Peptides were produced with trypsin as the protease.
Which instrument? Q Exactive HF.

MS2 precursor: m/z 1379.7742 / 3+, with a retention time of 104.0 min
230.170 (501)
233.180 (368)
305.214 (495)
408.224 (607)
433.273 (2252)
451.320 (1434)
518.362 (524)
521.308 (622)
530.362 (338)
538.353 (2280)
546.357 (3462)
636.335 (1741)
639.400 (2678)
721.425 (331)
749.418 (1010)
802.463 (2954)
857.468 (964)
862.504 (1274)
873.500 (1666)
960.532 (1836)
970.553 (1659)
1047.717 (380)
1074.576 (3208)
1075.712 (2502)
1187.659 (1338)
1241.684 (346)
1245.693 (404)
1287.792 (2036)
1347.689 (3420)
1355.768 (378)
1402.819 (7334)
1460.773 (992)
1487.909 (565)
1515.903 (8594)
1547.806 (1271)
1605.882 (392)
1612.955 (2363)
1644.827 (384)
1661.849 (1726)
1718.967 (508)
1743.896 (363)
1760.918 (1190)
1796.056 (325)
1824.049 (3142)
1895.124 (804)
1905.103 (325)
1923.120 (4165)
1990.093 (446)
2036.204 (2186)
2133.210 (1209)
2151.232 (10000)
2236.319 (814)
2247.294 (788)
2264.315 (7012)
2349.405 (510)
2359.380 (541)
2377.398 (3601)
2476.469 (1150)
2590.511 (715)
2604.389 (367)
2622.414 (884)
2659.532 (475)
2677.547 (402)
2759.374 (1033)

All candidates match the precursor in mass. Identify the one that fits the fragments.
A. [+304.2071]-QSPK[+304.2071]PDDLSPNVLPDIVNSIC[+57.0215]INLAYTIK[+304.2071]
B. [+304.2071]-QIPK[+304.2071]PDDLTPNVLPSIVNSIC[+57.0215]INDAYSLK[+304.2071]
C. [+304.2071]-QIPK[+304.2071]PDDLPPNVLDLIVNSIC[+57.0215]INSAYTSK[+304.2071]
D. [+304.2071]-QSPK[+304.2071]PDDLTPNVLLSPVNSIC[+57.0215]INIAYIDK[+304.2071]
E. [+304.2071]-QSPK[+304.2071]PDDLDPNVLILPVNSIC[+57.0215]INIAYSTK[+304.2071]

The peptide is [+304.2071]-QIPK[+304.2071]PDDLPPNVLDLIVNSIC[+57.0215]INSAYTSK[+304.2071] (C). Matching the b and y ions to the spectrum gives 3 for A, 9 for B, 30 for C, 2 for D and 5 for E.

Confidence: firm
Labelled peaks: 451.320 (y1+ +K[+304.2071]) | 538.353 (y2+ +S) | 639.400 (y3+ +T) | 802.463 (y4+ +Y) | 873.500 (y5+ +A) | 960.532 (y6+ +S) | 1074.576 (y7+ +N) | 1187.659 (y8+ +I) | 1347.689 (y9+ +C[+57.0215]) | 1460.773 (y10+ +I) | 1547.806 (y11+ +S) | 1661.849 (y12+ +N) | 1760.918 (y13+ +V) | 2622.414 (y21+) | 433.273 (b1+ +[+304.2071]-Q) | 546.357 (b2+ +I) | 1075.712 (b4+ +PK[+304.2071]) | 1287.792 (b6+ +PD) | 1402.819 (b7+ +D) | 1515.903 (b8+ +L) | 1612.955 (b9+ +P) | 1824.049 (b11+ +PN) | 1923.120 (b12+ +V) | 2036.204 (b13+ +L) | 2151.232 (b14+ +D) | 2264.315 (b15+ +L) | 2377.398 (b16+ +I) | 2476.469 (b17+ +V) | 2590.511 (b18+ +N) | 2677.547 (b19+ +S) | 1644.827 (y12-NH3+) | 1743.896 (y13-NH3+) | 2604.389 (y21-H2O+) | 1905.103 (b12-H2O+) | 2133.210 (b14-H2O+) | 2247.294 (b15-NH3+) | 2359.380 (b16-H2O+) | 2659.532 (b19-H2O+) | 518.362 (a2+) | 1047.717 (a4+) | 1487.909 (a8+) | 1796.056 (a11+) | 1895.124 (a12+) | 2236.319 (a15+) | 2349.405 (a16+) | 408.224 (internal PPNV) | 521.308 (internal PPNVL) | 530.362 (internal PK[+304.2071]) | 636.335 (internal PPNVLD) | 857.468 (internal PK[+304.2071]PDD) | 970.553 (internal PK[+304.2071]PDDL) | 305.214 (whole tag)